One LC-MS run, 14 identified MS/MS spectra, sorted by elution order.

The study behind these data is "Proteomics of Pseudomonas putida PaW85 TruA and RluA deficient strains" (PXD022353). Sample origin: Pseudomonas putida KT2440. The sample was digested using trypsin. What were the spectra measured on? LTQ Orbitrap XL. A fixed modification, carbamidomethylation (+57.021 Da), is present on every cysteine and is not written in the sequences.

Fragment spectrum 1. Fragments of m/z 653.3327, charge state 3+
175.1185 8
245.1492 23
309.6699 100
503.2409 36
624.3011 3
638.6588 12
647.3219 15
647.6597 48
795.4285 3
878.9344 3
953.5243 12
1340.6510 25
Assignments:
ion	m/z
y1	175.12
y4++	245.15
y5++	309.67
y9++	503.24
y11++	624.30
p-H2O+++	647.32
p-NH3+++	647.66
b9	953.52
b13	1340.65
Rank 1: ANGNRVVLEGNTDERGTR 90%

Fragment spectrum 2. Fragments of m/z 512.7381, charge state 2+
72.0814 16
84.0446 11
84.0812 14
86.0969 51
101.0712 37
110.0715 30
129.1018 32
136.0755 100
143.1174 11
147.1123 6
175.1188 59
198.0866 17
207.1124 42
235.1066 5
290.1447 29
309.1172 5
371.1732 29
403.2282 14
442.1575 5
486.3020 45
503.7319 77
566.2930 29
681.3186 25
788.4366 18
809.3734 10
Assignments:
ion	m/z
immonium Q-NH3	84.04
immonium L/I	86.10
a1	101.07
immonium Y	136.08
y1	175.12
b2-H2O	198.09
y2	290.14
y3	403.23
b4-NH3	442.16
p-H2O++	503.73
y4	566.29
y5	681.32
y6	809.37
Rank 1: QSQDYIDR 99%

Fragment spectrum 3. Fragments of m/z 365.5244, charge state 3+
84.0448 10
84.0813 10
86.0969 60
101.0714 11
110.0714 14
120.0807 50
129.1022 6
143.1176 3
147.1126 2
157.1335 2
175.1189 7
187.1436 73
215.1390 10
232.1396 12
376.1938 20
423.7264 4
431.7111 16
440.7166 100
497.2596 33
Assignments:
ion	m/z
immonium E-H2O	84.04
immonium L/I	86.10
immonium F	120.08
y1	175.12
a2	187.14
b2	215.14
y2	232.14
y6++	376.19
y7-H2O++	431.71
y7++	440.72
y8++	497.26
Rank 1: TLESFREGR 99%

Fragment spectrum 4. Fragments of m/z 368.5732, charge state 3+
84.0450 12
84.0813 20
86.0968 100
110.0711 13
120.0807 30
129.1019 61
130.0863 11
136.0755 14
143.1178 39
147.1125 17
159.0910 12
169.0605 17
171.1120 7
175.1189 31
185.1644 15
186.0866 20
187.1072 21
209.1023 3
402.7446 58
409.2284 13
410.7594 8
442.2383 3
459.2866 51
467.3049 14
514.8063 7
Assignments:
ion	m/z
immonium K-NH3	84.08
immonium L/I	86.10
immonium H	110.07
a2	143.12
b2	171.11
y1	175.12
y3	409.23
y7++	410.76
y8++	467.30
Rank 1: AVLGLLKPHR 90%

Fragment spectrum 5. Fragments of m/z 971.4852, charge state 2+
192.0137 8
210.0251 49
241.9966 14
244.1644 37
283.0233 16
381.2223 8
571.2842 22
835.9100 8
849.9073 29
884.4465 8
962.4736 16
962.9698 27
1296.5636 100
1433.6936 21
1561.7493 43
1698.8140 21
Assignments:
ion	m/z
y2	244.16
y3	381.22
b5	571.28
b15++	849.91
b8	884.45
p-H2O++	962.47
p-NH3++	962.97
b13	1433.69
b14	1561.75
b15	1698.81
Rank 1: RVEADLAEYGTVEQHPK 90%

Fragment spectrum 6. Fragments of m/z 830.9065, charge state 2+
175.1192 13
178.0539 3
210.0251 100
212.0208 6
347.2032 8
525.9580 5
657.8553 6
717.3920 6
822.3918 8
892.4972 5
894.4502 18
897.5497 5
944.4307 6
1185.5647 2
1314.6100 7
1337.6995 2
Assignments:
ion	m/z
y1	175.12
y3	347.20
y11++	657.86
y6	717.39
p-NH3++	822.39
b8	944.43
b10	1185.56
b11	1314.61
Rank 1: GCELNVRDQIEATR 90%

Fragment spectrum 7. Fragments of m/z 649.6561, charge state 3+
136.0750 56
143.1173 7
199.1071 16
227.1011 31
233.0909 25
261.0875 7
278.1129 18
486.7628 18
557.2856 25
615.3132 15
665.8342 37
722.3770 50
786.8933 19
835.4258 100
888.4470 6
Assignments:
ion	m/z
immonium Y	136.08
PE-CO internal	199.11
PE internal	227.10
b2-NH3	261.09
b2	278.11
y8++	486.76
y15+++	557.29
y11++	615.31
y12++	665.83
y13++	722.38
y14++	786.89
y15++	835.43
Rank 1: YNPELTAADLQDVDRAR 90%

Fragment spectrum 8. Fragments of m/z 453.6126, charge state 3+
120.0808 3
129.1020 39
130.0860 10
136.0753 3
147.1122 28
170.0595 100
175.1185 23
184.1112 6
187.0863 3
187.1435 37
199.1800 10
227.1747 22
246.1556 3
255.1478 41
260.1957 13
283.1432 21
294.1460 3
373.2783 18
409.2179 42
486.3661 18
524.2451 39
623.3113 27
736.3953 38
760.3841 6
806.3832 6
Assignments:
ion	m/z
y1-H2O	129.10
y1-NH3	130.09
y1	147.11
y3++	187.14
y2	260.20
y3	373.28
y4	486.37
b7	760.38
Rank 1: TLKTDSNLLLLK 90%

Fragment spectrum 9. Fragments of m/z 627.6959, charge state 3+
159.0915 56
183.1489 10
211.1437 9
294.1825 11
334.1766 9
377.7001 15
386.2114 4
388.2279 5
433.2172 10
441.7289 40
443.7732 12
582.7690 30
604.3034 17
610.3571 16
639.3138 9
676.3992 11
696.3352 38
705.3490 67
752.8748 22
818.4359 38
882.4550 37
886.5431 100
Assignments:
ion	m/z
b6++	377.70
b7-NH3++	433.22
b7++	441.73
y8++	443.77
y6	676.40
b7	882.46
y8	886.54
Rank 1: LRQQNNQIPIIMLTAK 90%

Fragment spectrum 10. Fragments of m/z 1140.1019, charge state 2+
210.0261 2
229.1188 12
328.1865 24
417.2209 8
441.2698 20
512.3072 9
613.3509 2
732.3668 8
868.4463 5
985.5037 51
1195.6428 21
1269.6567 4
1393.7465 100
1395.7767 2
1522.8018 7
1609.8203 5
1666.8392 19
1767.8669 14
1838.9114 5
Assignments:
ion	m/z
b2	229.12
b3	328.19
y3	417.22
b4	441.27
b5	512.31
b6	613.35
y6	732.37
b9-H2O	868.45
y9	985.50
y11	1195.64
y13	1393.75
y14	1522.80
y15	1609.82
y16	1666.84
y17	1767.87
y18	1838.91
Rank 1: DIVIATGSEPTPLPGVTVDNQR 99%

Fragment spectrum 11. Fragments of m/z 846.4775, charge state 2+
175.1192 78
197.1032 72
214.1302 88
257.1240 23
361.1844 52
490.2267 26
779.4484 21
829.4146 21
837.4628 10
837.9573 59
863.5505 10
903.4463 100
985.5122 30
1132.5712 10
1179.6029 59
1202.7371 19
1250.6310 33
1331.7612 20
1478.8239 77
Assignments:
ion	m/z
y1	175.12
b2-NH3	197.10
b2	214.13
y3	361.18
y4	490.23
y7	829.41
p-NH3++	837.96
b8	863.55
b11	1202.74
b12	1331.76
y13	1478.82
Rank 1: GRPLVNLLPLEEGER 90%

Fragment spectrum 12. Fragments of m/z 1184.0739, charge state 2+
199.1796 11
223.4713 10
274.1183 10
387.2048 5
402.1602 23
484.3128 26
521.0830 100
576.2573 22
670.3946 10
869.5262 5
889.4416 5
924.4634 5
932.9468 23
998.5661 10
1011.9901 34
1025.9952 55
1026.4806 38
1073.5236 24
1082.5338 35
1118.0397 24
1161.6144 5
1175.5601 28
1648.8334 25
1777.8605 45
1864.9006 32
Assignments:
ion	m/z
a2	199.18
SW internal	274.12
SWL internal	387.20
b4	484.31
b5	670.39
b7	869.53
b15++	889.44
b16++	932.95
b8	998.57
b17++	1026.00
b18-H2O++	1073.52
b18++	1082.53
b19++	1118.04
b9	1161.61
p-NH3++	1175.56
b14	1648.83
b15	1777.86
b16	1864.90
Rank 1: LLKEWKAEYGSDEVESWLAN 99%

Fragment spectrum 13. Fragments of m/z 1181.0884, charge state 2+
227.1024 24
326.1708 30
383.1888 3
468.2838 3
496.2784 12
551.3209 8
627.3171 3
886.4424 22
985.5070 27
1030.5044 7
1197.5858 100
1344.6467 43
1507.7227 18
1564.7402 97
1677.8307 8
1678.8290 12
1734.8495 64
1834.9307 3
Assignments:
ion	m/z
PE internal	227.10
PEV internal	326.17
PEVGI internal	496.28
b6	627.32
y8	886.44
y9	985.51
y19++	1030.50
y11	1197.59
y12	1344.65
y13	1507.72
y14	1564.74
y15	1677.83
y15 isotope	1678.83
y16	1734.85
Rank 1: LGMPEVGIGYFPDVGGSYFLSR 90%

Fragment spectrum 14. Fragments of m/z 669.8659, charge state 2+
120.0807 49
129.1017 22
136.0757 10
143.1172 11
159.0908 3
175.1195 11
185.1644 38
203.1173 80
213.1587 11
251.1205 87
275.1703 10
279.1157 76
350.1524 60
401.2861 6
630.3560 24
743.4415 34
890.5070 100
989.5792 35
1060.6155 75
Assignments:
ion	m/z
immonium F	120.08
y1	175.12
a2	251.12
b2	279.12
b3	350.15
y3	401.29
y5	630.36
y6	743.44
y7	890.51
y8	989.58
y9	1060.62
Rank 1: FMAVFLNDLLR 99%